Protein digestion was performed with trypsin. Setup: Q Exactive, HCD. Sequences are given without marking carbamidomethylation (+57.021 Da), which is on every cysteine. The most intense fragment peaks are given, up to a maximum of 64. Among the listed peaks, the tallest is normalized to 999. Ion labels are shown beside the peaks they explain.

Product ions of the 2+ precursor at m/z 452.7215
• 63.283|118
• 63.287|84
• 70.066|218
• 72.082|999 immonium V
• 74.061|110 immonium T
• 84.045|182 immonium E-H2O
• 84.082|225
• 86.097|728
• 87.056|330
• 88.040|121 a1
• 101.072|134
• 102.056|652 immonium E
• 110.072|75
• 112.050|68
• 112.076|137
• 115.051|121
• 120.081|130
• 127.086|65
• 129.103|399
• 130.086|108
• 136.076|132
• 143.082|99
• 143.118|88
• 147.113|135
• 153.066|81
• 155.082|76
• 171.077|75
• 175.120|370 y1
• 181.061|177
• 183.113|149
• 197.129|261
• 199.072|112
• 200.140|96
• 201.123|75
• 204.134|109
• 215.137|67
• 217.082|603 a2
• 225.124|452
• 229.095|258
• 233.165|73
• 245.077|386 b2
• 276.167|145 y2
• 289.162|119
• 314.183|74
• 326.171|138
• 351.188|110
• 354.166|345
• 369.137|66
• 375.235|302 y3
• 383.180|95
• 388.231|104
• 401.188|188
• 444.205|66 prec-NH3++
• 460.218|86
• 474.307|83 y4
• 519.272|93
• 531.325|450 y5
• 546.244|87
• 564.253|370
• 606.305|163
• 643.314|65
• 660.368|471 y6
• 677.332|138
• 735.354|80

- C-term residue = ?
  That is arginine (R).

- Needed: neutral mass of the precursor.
  It comes to 903.428 Da, via (m/z − 1.00728) × 2.

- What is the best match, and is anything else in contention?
  DEEGVVTR - 0.99

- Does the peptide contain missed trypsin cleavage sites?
  No, none.

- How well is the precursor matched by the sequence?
  Theoretical m/z = 452.7222, thus error = -1.5 ppm.

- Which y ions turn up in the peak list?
  y1, y2, y3, y4, y5 and y6.

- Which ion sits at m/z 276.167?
  Peak at m/z 276.167, assigned y2: the last 2 residues (TR), charge 1+.